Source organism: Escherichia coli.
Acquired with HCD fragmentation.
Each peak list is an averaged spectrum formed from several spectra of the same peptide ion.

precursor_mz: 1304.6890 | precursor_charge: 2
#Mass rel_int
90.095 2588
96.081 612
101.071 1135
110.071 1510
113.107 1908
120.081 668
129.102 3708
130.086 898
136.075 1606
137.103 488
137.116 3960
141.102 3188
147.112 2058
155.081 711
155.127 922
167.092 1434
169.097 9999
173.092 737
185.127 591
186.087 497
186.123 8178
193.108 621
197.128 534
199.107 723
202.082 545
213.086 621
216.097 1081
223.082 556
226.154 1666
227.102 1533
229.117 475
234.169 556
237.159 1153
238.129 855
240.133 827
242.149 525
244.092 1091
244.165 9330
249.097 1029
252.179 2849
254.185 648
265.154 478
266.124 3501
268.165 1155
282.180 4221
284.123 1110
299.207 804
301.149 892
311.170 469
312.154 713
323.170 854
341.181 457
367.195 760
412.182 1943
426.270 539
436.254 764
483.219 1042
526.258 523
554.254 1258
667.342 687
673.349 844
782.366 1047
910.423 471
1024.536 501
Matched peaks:
147.112 y1 +K
244.165 y2 +P
673.349 y6
173.092 b2 +AT
129.102 y1-H2O
130.086 y1-NH3
226.154 y2-H2O
341.181 y3-H2O
155.081 b2-H2O
268.165 b3-H2O
101.071 immonium Q
136.075 immonium Y
Top hit: ATLK[Label:13C(6)15N(2)]PEGQAALDQLYSQLSNLDPK
Reliability: 60%
Other candidates: something else, probability 40%